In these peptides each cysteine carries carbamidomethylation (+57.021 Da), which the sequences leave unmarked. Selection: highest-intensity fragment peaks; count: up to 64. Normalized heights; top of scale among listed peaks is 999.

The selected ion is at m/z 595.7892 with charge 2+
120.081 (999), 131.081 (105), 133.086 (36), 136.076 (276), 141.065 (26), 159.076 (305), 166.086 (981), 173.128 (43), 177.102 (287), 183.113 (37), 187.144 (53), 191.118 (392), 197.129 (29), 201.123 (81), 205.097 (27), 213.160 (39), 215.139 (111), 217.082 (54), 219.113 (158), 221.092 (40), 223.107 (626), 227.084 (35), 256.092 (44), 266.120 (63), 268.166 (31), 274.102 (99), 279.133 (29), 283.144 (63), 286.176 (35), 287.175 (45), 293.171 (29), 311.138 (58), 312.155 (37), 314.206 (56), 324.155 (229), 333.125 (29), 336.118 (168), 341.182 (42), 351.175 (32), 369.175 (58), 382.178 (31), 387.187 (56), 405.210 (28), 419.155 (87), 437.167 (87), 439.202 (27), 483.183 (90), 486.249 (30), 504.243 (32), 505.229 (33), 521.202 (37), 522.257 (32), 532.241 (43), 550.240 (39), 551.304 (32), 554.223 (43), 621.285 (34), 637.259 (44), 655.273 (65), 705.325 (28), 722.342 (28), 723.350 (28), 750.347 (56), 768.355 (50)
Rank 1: AFYGDTLVTGF
Reliability: firm
Other contenders: none
Calculated monoisotopic mass: 1189.5655 Da; Share of listed intensity explained: 81%; Species: Homo sapiens; Precursor neutral mass: 1189.564 Da; Residues whose order the peaks leave open: A1-F2, G4-D5
Annotation:
120.081 imm. F
131.081 internal TG-CO
136.076 imm. Y
141.065 internal TG-H2O
159.076 internal TG
166.086 y1
173.128 internal VT-CO
183.113 internal VT-H2O
187.144 internal TL-CO
191.118 a2
197.129 internal TL-H2O
201.123 internal VT
205.097 y2-H2O
213.160 internal LV
215.139 internal TL
217.082 internal DT
219.113 b2
221.092 internal YG
223.107 y2
256.092 internal GDT-H2O
274.102 internal GDT
283.144 internal FY-CO
311.138 internal FY
314.206 internal TLV
324.155 y3
336.118 internal YGD
382.178 b3
387.187 internal GDTL
405.210 y4-H2O
437.167 internal YGDT
483.183 internal FYGD
554.223 b5
637.259 b6-H2O
655.273 b6
750.347 b7-H2O
768.355 b7

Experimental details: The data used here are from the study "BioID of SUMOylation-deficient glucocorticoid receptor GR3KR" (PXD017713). Source organism: Homo sapiens. Recorded for this sample: strain: Flp-In 293 T-REx; material: cells; genotype: BirA*-GR3KR SUMOylation-deficient glucocorticoid receptor (K277,293,703R), tetracycline-inducible; treatment: vehicle (ethanol); time: 6 h; extract: Strep-Tactin biotin pull-down. The digesting enzyme was trypsin. Fragmentation: HCD; instrument: LTQ Orbitrap Elite.